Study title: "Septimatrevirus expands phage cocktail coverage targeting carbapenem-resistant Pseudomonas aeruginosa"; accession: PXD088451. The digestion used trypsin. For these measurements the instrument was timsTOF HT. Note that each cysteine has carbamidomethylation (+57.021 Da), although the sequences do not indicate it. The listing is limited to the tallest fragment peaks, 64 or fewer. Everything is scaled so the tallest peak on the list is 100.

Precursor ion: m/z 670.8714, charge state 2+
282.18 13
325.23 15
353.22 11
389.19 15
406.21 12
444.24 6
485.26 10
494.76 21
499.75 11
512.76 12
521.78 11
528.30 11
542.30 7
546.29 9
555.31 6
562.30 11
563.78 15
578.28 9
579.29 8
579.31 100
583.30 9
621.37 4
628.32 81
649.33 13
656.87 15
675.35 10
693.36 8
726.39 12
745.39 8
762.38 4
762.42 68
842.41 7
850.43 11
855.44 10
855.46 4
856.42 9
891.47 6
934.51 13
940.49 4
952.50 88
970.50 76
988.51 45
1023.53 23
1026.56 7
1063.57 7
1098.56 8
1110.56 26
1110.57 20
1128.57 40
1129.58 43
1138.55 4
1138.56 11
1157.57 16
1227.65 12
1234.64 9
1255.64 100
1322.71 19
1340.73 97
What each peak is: 406.21 y3; 562.30 y5; 649.33 y6; 762.42 y7; 891.47 y8; 988.51 y9; 494.76 y9^2+; 1128.57 y11; 1227.65 y12; 282.18 b3; 353.22 b4; 579.31 b6; 1063.57 b11; 389.19 y3-NH3; 745.39 y7-NH3; 970.50 y9-H2O; 1110.56 y11-H2O; 325.23 a4; 1340.73 prec; 583.30 int. PELSGV; 1129.58 y11 iso1
Candidate: IVS[-18.0106]APELSGVQMK
Chance of being right: 75%
Other candidates: IVSAPE[-18.0106]LSGVQMK (confidence 10%)
Protein: Capsid and scaffold protein (A0A6M4B771) | Protein positions: 296-308 | Measured neutral mass: 1339.728 Da